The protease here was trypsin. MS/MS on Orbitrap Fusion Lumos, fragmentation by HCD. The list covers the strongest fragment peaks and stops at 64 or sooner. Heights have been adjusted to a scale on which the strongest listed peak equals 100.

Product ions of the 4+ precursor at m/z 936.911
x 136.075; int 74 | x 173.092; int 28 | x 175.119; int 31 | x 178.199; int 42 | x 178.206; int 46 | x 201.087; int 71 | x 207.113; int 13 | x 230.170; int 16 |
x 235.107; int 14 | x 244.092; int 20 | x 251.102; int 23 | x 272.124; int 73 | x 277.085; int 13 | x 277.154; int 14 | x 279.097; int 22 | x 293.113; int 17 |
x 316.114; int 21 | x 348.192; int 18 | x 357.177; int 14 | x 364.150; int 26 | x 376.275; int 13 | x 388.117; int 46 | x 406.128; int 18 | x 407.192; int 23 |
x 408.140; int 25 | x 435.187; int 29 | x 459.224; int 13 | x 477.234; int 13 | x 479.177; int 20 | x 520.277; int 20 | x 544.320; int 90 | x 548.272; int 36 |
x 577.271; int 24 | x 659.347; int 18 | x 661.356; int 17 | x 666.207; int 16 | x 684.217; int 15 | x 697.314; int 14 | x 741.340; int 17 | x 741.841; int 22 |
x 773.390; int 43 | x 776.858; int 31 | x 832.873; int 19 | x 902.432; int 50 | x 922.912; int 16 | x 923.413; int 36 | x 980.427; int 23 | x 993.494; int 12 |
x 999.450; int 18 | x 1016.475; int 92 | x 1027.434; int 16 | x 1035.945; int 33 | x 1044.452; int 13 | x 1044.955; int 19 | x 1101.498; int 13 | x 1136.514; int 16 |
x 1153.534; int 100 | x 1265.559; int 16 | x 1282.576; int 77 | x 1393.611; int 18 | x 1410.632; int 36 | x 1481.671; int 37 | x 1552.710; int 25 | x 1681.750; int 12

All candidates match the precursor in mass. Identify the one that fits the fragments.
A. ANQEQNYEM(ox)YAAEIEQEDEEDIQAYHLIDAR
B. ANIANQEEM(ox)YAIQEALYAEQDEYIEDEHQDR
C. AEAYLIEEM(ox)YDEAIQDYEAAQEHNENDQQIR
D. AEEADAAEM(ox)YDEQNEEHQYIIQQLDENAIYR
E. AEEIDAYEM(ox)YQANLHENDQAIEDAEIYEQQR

C, sequence AEAYLIEEM(ox)YDEAIQDYEAAQEHNENDQQIR. b and y ions matched in the spectrum: 3 for A, 2 for B, 24 for C, 3 for D and 4 for E.

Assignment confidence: firm, 99%
Fragment assignments:
175.12 → y1
544.32 → y4
659.35 → y5
773.39 → y6
902.43 → y7
1016.48 → y8
1153.53 → y9
577.27 → y9 2+
1282.58 → y10
1410.63 → y11
1481.67 → y12
741.34 → y12 2+
1552.71 → y13
776.86 → y13 2+
1681.75 → y14
922.91 → y15 2+
980.43 → y16 2+
1044.45 → y17 2+
1136.51 → y19 2+
201.09 → b2
272.12 → b3
435.19 → b4
548.27 → b5
661.36 → b6
999.45 → y8-NH3
1265.56 → y10-NH3
1393.61 → y11-NH3
697.31 → y11-NH3 2+
832.87 → y14-NH3 2+
1035.95 → y17-NH3 2+
173.09 → a2
407.19 → a4
520.28 → a5
207.11 → int AY-CO
235.11 → int AY
244.09 → int QD
251.10 → int YD-CO
277.09 → int EM(ox)
277.15 → int YL
279.10 → int YD
293.11 → int YE
316.11 → int DEA
348.19 → int AYL
357.18 → int IQD
364.15 → int EAY
388.12 → int EEM(ox)-H2O
406.13 → int EEM(ox)
408.14 → int YDE
477.23 → int EAYL
479.18 → int YDEA
136.08 → immonium Y
741.84 → y12 2+ iso1
923.41 → y15 2+ iso1
1044.96 → y17 2+ iso1